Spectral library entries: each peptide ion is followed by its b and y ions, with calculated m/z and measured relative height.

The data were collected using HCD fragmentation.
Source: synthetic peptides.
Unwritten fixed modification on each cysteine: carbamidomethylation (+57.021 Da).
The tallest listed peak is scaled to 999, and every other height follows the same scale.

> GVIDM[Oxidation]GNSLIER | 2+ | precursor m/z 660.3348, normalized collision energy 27
157.097 263 b2
175.119 163 y1
270.181 175 b3
304.162 370 y2
385.208 115 b4
417.246 278 y3
468.234 235 y8²⁺
525.748 327 y9²⁺
530.330 153 y4
532.244 87 b5
582.290 783 y10²⁺
589.265 24 b6
617.362 263 y5
631.824 30 y11²⁺
703.308 27 b7
731.405 164 y6
788.426 821 y7
790.340 19 b8
903.424 24 b9
935.461 384 y8
1016.508 18 b10
1050.488 999 y9
1145.551 21 b11
1163.573 183 y10

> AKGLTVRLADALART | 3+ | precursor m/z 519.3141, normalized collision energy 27
120.066 29 y1
200.139 88 b2
257.161 5 b3
347.204 6 y3
363.735 4 b7²⁺
370.245 6 b4
420.277 4 b8²⁺
455.795 6 b9²⁺
460.288 6 y4
471.293 3 b5
493.791 7 y9²⁺
531.325 43 y5
543.325 26 y10²⁺
548.827 4 b11²⁺
593.849 99 y11²⁺
605.369 3 b12²⁺
640.888 2 b13²⁺
646.352 13 y6
650.391 54 y12²⁺
678.902 999 y13²⁺
717.389 5 y7
742.949 12 y14²⁺
830.473 4 y8

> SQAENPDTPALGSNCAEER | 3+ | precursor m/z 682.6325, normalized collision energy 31
175.119 184 y1
216.098 407 b2
287.135 267 b3
304.162 200 y2
416.178 71 b4
433.204 59 y3
461.688 57 y8²⁺
504.241 224 y4
530.221 139 b5
602.275 242 y11²⁺
664.272 96 y5
778.315 162 y6
843.348 213 b8
865.347 208 y7
922.368 999 y8
1011.438 84 b10
1035.452 299 y9
1106.490 82 y10
1203.542 202 y11

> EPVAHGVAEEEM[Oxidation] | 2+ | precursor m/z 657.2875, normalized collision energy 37
166.053 999 y1
295.096 83 y2
326.171 20 b3
397.208 19 b4
534.267 61 b5
591.289 106 b6
690.357 77 b7
761.394 95 b8
890.437 95 b9
1019.479 68 b10
1148.522 25 b11

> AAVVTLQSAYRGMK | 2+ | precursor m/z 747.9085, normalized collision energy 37
143.081 215 b2
147.113 187 y1
242.150 999 b3
335.175 40 y3
341.218 56 b4
442.266 59 b5
491.276 48 y4
577.803 60 y10²⁺
627.337 57 y11²⁺
654.339 61 y5
725.376 198 y6
812.408 628 y7
940.467 686 y8
1053.551 619 y9
1154.599 864 y10
1253.667 312 y11

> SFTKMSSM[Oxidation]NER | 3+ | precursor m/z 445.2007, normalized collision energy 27
175.119 254 y1
235.108 224 b2
418.204 408 y3
499.723 395 y8²⁺
550.247 999 y9²⁺
565.240 119 y4
623.781 178 y10²⁺
652.272 146 y5
682.323 60 b6
739.304 489 y6
870.344 832 y7

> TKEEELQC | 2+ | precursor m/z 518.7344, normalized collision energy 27
179.048 999 y1
230.150 154 b2
307.107 222 y2
309.142 6 b5²⁺
359.193 57 b3
365.685 36 b6²⁺
420.191 74 y3
429.714 51 b7²⁺
488.235 116 b4
549.234 31 y4
617.278 192 b5
730.362 334 b6
807.319 37 y6
858.420 399 b7
935.414 16 y7